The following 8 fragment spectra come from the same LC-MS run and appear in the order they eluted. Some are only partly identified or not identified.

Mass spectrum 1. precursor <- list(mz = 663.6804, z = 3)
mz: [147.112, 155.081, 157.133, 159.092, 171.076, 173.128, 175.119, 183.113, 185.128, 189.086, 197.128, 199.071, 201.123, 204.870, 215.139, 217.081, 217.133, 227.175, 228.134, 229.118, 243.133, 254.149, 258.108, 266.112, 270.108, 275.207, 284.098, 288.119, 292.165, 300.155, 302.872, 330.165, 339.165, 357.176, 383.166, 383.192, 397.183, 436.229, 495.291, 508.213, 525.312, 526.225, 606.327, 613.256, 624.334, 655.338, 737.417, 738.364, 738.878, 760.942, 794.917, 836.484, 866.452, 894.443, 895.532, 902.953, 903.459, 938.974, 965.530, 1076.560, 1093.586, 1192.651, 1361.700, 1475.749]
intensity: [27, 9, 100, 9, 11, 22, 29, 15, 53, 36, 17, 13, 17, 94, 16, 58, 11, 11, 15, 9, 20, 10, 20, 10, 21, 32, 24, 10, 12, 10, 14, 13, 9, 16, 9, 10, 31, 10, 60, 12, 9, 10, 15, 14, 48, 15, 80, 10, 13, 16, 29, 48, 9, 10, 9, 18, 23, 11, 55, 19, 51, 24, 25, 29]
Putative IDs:
* LSSELNH[Oxidation]VQEVLEGYKK (confidence 0.70)
* none of these (confidence 0.30)
Assigned peaks:
147.11 y1
275.21 y2
495.29 y4
624.33 y5
737.42 y6
836.48 y7
965.53 y8
1093.59 y9
1192.65 y10
201.12 b2
606.33 y5-H2O
1076.56 y9-NH3
183.11 b2-H2O
173.13 a2
300.16 int LEG
330.17 int SEL
339.17 int ELN-H2O
357.18 int ELN

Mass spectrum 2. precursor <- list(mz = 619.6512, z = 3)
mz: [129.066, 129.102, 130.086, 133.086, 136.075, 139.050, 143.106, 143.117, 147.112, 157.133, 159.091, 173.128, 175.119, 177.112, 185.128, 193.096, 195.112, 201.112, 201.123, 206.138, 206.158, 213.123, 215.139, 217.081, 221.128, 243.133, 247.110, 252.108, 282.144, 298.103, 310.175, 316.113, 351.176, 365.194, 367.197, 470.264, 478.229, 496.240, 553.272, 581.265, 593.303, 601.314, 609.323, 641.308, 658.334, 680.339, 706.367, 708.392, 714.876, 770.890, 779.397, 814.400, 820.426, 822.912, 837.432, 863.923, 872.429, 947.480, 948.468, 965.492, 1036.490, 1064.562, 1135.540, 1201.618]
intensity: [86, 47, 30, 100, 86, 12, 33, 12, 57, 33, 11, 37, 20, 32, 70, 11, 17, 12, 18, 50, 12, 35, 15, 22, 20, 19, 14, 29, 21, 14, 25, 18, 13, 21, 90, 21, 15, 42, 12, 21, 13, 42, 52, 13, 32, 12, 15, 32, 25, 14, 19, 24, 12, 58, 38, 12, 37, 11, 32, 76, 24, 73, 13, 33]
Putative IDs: unknown

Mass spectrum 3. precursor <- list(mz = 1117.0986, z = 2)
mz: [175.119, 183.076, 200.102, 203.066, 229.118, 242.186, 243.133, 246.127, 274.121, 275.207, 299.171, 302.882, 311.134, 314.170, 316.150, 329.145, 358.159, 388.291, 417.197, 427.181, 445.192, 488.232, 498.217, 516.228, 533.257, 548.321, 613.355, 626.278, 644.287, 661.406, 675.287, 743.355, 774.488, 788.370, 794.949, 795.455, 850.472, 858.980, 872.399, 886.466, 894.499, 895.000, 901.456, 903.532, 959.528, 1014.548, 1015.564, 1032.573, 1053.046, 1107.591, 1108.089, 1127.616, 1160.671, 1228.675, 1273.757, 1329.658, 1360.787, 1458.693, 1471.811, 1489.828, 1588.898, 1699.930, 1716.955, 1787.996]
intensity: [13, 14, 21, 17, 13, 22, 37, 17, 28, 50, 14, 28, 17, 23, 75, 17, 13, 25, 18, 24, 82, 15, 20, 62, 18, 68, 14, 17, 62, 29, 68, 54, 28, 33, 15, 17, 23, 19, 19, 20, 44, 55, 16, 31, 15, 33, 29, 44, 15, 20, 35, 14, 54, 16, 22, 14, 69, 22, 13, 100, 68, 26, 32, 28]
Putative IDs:
* SDLEAQVESLKEELLC[Carbamidomethyl]LKK picked at isotope +1 (confidence 0.99)
Intensity explained: 84% | Order taken from the database: S1-D2
Assigned peaks:
275.21 y2
388.29 y3
548.32 y4
661.41 y5
774.49 y6
903.53 y7
1032.57 y8
1160.67 y9
1273.76 y10
1360.79 y11
1489.83 y12
1588.90 y13
794.95 y13(2+)
1716.96 y14
858.98 y14(2+)
1788.00 y15
894.50 y15(2+)
1015.56 y17(2+)
203.07 b2
316.15 b3
445.19 b4
516.23 b5
644.29 b6
743.36 b7
872.40 b8
1329.66 b12
1458.69 b13
1471.81 y12-H2O
1699.93 y14-NH3
850.47 y14-NH3(2+)
427.18 b4-H2O
498.22 b5-H2O
626.28 b6-H2O
417.20 a4
488.23 a5
1107.59 precursor-H2O(2+)
200.10 int AQ
229.12 int DL
242.19 int LK
243.13 int LE
246.13 int LC[Carbamidomethyl]-CO
274.12 int LC[Carbamidomethyl]
299.17 int AQV
311.13 int EAQ-H2O
314.17 int LEA
329.15 int EAQ
358.16 int DLE
795.46 y13(2+) M+1
895.00 y15(2+) M+1
1108.09 precursor-H2O(2+) M+1

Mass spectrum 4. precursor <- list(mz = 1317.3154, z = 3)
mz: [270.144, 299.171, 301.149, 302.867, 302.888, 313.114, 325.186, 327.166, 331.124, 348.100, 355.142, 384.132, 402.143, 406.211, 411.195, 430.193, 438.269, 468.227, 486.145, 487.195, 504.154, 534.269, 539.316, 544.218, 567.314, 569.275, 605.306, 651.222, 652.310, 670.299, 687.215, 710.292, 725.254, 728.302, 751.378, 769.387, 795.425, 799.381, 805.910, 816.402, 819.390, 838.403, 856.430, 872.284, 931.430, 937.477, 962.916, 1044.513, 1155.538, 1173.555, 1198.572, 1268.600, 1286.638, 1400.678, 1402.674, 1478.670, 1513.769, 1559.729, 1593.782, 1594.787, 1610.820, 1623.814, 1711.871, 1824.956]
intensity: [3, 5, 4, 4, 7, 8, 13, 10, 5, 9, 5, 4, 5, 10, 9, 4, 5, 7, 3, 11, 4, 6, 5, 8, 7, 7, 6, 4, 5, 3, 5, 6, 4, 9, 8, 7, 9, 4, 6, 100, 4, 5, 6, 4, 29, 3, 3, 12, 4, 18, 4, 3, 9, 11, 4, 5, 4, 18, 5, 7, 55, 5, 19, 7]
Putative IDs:
* [Delta:H(2)C(2)]-SGGVC[Carbamidomethyl]GPSPPC[Carbamidomethyl]ITTVSVNESLLTPLNLEIDPNAQC[Carbamidomethyl]VK (confidence 0.35)
* none of these (confidence 0.65)
Assigned peaks:
406.21 y3
534.27 y4
605.31 y5
816.40 y7
931.43 y8
1044.51 y9
1173.56 y10
1286.64 y11
1400.68 y12
1513.77 y13
1610.82 y14
805.91 y14(2+)
1711.87 y15
856.43 y15(2+)
1824.96 y16
327.17 b4
487.20 b5
544.22 b6
728.30 b8
799.38 y7-NH3
1155.54 y10-H2O
1593.78 y14-NH3
710.29 b8-H2O
1478.67 b15-H2O
299.17 a4
301.15 int SVN
313.11 int NES-H2O
325.19 int PLN
331.12 int NES
355.14 int PPC[Carbamidomethyl]
402.14 int C[Carbamidomethyl]GPS
411.20 int PNAQ
430.19 int SVNE
438.27 int PLNL
468.23 int PPC[Carbamidomethyl]I
567.31 int PLNLE
569.28 int PPC[Carbamidomethyl]IT
652.31 int PSPPC[Carbamidomethyl]I
670.30 int PNAQC[Carbamidomethyl]V
1594.79 y14-NH3 M+1

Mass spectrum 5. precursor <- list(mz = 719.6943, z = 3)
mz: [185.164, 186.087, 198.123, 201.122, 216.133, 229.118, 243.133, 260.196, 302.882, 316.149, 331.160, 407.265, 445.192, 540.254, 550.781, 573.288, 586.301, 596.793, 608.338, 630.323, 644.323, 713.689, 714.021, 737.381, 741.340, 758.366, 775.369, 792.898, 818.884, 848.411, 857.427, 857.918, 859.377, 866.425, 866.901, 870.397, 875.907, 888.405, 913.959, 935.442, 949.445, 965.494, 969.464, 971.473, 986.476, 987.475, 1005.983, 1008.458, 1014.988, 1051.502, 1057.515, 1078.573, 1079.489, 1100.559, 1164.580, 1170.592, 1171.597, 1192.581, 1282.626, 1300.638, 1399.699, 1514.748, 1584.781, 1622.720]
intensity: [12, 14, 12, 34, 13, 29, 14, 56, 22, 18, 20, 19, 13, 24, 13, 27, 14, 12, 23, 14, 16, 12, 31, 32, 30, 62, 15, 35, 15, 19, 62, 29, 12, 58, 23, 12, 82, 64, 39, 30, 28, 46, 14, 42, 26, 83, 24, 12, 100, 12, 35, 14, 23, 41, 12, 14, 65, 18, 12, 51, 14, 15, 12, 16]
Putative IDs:
* KSDLEANVEALVEESNFLK and a sodium ion in place of a proton (+21.982 Da), position not fixed by the fragments (confidence 0.90)
Assigned peaks:
260.20 y2
407.27 y3
608.34 y5
737.38 y6
888.41 y7
987.48 y8
1100.56 y9
550.78 y9(2+)
1171.60 y10
586.30 y10(2+)
1300.64 y11
1399.70 y12
1584.78 y14
792.90 y14(2+)
913.96 y16(2+)
971.47 y17(2+)
1014.99 y18(2+)
216.13 b2
331.16 b3
573.29 b5
644.32 b6
758.37 b7
857.43 b8
986.48 b9
1057.52 b10
1170.59 b11
775.37 b14(2+)
818.88 b15(2+)
875.91 b16(2+)
949.45 b17(2+)
1005.98 b18(2+)
870.40 y7-H2O
1282.63 y11-H2O
848.41 y15-H2O(2+)
198.12 b2-H2O
741.34 b7-NH3
866.90 b16-H2O(2+)
713.69 precursor-H2O(3+)
714.02 precursor-NH3(3+)
186.09 int AN
201.12 int DL-CO
229.12 int DL
243.13 int LE
316.15 int SDL
445.19 int SDLE

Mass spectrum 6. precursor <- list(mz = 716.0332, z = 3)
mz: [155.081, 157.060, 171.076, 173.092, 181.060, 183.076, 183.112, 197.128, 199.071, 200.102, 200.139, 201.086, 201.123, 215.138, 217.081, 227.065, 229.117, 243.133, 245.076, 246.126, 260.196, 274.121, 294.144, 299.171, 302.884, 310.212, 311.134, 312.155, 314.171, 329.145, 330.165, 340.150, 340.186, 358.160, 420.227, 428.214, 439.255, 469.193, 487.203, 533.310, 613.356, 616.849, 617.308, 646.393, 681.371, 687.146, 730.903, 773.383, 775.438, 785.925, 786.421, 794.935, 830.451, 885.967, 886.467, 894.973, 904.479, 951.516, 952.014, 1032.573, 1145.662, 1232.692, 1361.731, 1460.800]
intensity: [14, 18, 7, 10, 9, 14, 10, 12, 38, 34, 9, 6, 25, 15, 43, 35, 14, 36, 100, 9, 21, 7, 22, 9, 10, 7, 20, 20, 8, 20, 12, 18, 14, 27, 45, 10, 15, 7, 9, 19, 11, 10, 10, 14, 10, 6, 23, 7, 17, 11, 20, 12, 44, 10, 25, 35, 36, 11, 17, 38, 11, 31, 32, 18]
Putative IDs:
* [Acetyl]-SDLEAQVESLKEELLC[Carbamidomethyl]LK (confidence 0.35)
* [Acetyl]-SDLEAQVESLKEELIC[Carbamidomethyl]LK (confidence 0.35)
* none of these (confidence 0.30)
Mass alone cannot separate the I and L versions.
Assigned peaks under the best match:
260.20 y2
420.23 y3
533.31 y4
646.39 y5
775.44 y6
904.48 y7
1032.57 y8
1145.66 y9
1232.69 y10
616.85 y10(2+)
1361.73 y11
681.37 y11(2+)
1460.80 y12
730.90 y12(2+)
794.94 y13(2+)
830.45 y14(2+)
894.97 y15(2+)
951.52 y16(2+)
245.08 b2
358.16 b3
487.20 b4
886.47 y7-H2O
785.93 y13-H2O(2+)
786.42 y13-NH3(2+)
885.97 y15-H2O(2+)
227.07 b2-H2O
340.15 b3-H2O
469.19 b4-H2O
217.08 a2
330.17 a3
173.09 int EA-CO
183.08 int EA-H2O
183.11 int SL-H2O
200.10 int AQ
201.09 int EA
201.12 int SL
215.14 int LE-CO
229.12 int DL
243.13 int LE
246.13 int LC[Carbamidomethyl]-CO
274.12 int LC[Carbamidomethyl]
299.17 int AQV
311.13 int EAQ-H2O
314.17 int LEA
329.15 int EAQ
428.21 int EAQV
952.01 y16(2+) M+1

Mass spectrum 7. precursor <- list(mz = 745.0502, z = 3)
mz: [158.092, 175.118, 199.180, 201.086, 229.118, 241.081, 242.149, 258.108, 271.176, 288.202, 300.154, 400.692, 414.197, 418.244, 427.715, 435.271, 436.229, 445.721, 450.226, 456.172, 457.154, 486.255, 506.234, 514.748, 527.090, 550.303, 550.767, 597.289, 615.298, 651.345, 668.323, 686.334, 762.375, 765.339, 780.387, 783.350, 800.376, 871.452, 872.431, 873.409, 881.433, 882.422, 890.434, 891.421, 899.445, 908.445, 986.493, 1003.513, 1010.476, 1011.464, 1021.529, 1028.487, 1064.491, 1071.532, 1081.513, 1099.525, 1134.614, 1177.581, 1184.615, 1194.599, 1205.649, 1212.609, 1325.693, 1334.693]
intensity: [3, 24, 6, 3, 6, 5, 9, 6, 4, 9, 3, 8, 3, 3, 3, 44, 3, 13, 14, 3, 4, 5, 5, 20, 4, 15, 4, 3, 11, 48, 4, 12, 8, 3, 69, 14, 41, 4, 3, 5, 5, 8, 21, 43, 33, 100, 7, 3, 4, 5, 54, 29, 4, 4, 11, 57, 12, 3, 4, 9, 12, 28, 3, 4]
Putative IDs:
* [Acetyl]-KSDLEANVEALIQETDFLR (confidence 0.85)
* none of these (confidence 0.15)
Intensity explained: 94% | Order taken from the database: K1-L4
Assigned peaks:
175.12 y1
288.20 y2
435.27 y3
550.30 y4
651.35 y5
780.39 y6
908.45 y7
1021.53 y8
1134.61 y9
1205.65 y10
1334.69 y11
486.26 b4
615.30 b5
686.33 b6
800.38 b7
400.69 b7(2+)
899.45 b8
450.23 b8(2+)
1028.49 b9
514.75 b9(2+)
1099.53 b10
1212.61 b11
1325.69 b12
158.09 y1-NH3
271.18 y2-NH3
418.24 y3-NH3
762.38 y6-H2O
890.43 y7-H2O
891.42 y7-NH3
445.72 y7-H2O(2+)
1003.51 y8-H2O
597.29 b5-H2O
668.32 b6-H2O
783.35 b7-NH3
881.43 b8-H2O
882.42 b8-NH3
1010.48 b9-H2O
1011.46 b9-NH3
506.23 b9-NH3(2+)
1081.51 b10-H2O
1194.60 b11-H2O
871.45 a8
1071.53 a10
1184.62 a11
201.09 int EA
229.12 int DL
242.15 int IQ
258.11 int QE
300.15 int VEA
414.20 int EANV

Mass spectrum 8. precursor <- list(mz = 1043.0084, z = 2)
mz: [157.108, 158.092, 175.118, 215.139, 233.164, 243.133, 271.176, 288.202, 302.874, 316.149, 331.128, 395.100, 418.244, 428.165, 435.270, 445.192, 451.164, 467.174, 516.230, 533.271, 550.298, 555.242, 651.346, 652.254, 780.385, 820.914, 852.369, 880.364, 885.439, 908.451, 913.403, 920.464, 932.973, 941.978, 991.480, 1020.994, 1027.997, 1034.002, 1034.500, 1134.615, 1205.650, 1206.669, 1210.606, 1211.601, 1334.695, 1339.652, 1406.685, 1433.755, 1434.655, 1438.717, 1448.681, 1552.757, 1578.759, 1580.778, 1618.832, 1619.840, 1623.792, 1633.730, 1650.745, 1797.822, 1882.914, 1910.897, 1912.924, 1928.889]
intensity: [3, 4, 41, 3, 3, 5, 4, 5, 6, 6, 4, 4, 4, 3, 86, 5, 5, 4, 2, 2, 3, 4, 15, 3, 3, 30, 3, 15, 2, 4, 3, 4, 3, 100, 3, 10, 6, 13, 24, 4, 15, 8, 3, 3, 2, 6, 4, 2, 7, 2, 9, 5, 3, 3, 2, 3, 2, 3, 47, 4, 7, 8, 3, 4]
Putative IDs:
* SDLEANVEALIQETDFLR with a sodium ion in place of a proton (+21.982 Da) (unlocalised) (confidence 0.90)
Assigned peaks:
175.12 y1
288.20 y2
435.27 y3
550.30 y4
651.35 y5
780.39 y6
908.45 y7
1134.62 y9
1205.65 y10
1334.70 y11
1433.76 y12
1618.83 y14
885.44 y15(2+)
941.98 y16(2+)
316.15 b3
467.17 b4
652.25 b6
880.36 b8
1434.66 b13
1650.75 b15
1797.82 b16
1910.90 b17
157.11 y1-H2O
158.09 y1-NH3
271.18 y2-NH3
418.24 y3-NH3
533.27 y4-NH3
932.97 y16-H2O(2+)
1633.73 b15-NH3
852.37 a8
1034.00 precursor-H2O(2+)
1034.50 precursor-NH3(2+)
1619.84 y14 M+1

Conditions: Species of origin: Mus musculus. The sample: treatment: anti-MCCA antibody pull-down. Digest: trypsin. Setup: Q Exactive, HCD.